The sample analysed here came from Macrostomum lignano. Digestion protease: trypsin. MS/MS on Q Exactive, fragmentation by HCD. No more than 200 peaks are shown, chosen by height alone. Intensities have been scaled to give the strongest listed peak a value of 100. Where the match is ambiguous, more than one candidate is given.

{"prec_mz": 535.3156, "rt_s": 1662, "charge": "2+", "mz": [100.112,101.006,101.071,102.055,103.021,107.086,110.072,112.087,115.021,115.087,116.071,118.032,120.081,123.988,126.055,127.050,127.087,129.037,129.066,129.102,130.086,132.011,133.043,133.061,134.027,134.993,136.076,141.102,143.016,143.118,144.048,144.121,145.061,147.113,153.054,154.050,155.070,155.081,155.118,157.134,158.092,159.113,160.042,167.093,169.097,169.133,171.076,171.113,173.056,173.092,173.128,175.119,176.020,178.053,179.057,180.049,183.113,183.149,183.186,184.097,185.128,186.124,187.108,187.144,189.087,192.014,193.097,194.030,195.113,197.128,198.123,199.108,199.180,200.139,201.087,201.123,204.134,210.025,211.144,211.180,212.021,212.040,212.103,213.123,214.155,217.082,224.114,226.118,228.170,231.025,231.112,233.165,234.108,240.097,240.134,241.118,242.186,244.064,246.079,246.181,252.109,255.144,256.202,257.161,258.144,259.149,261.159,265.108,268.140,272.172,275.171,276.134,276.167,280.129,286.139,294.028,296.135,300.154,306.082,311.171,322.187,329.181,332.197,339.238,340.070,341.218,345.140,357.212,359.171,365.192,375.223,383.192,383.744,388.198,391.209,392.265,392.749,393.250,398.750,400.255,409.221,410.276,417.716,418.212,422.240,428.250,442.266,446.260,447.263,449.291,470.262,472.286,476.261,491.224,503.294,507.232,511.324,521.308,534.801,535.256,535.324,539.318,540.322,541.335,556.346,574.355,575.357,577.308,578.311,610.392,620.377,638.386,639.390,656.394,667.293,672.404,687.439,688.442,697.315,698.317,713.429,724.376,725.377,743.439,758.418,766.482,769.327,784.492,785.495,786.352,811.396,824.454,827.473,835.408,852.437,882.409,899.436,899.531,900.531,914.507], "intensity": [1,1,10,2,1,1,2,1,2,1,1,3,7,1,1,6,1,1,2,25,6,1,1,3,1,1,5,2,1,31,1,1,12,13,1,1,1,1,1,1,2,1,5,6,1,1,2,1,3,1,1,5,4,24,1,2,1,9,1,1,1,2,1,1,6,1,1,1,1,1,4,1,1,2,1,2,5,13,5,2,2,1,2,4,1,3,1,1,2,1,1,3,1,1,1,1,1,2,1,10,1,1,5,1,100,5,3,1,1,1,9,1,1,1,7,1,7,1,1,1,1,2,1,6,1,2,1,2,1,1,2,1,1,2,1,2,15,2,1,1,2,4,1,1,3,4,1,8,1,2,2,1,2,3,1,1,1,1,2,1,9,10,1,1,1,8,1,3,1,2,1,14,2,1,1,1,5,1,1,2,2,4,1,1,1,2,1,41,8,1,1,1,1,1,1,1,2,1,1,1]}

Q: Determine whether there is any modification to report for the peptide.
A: Yes. What should be reported: carbamidomethylation on the N-terminus.

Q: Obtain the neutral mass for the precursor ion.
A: (m/z − 1.00728) × 2 = 1068.617 Da.

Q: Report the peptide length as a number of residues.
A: Length: 9 residues.

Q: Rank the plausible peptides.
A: {"[Carbamidomethyl]-DLPLKAEVK": 0.85, "D[Carbamidomethyl]LPLKAEVK": 0.05}
Same sequence; the site is what is uncertain.

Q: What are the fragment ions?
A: 147.113 (y1 +K); 246.181 (y2 +V); 375.223 (y3 +E); 446.260 (y4 +A); 574.355 (y5 +K); 687.439 (y6 +L); 784.492 (y7 +P); 392.749 (y7(2+)); 449.291 (y8(2+) +L); 173.056 (b1 +[Carbamidomethyl]-D); 286.139 (b2 +L); 383.192 (b3 +P); 824.454 (b7); 129.102 (y1-H2O); 130.086 (y1-NH3); 228.170 (y2-H2O); 357.212 (y3-H2O); 428.250 (y4-H2O); 556.346 (y5-H2O); 766.482 (y7-H2O); 383.744 (y7-H2O(2+)); 145.061 (a1); 258.144 (a2); 173.092 (internal AE-CO); 183.149 (internal LP-CO); 200.139 (internal KA); 201.087 (internal AE); 211.144 (internal LP); 242.186 (internal LK); 300.154 (internal AEV); 311.171 (internal KAE-H2O); 329.181 (internal KAE); 339.238 (internal PLK); 410.276 (internal PLKA); 442.266 (internal LKAE); 539.318 (internal PLKAE); 638.386 (internal PLKAEV); 102.055 (E immonium); 259.149 (a2 isotope); 393.250 (y7(2+) isotope); 447.263 (y4 isotope); 540.322 (internal PLKAE isotope); 575.357 (y5 isotope); 639.390 (internal PLKAEV isotope); 688.442 (y6 isotope); 785.495 (y7 isotope)

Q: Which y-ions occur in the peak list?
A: y1, y2, y3, y4, y5, y6, y7 and y8.

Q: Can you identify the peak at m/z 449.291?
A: The peak at m/z 449.291 belongs to y8(2+), i.e. the last 8 residues (LPLKAEVK), charge 2+.

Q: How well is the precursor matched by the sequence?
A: Calculation gives m/z 535.3162, hence an error of -1.2 ppm.

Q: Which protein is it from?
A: WSC domain-containing protein (BOX15_Mlig032065g1, A0A267G580), residues 42 to 50 (shared; other genes: 4).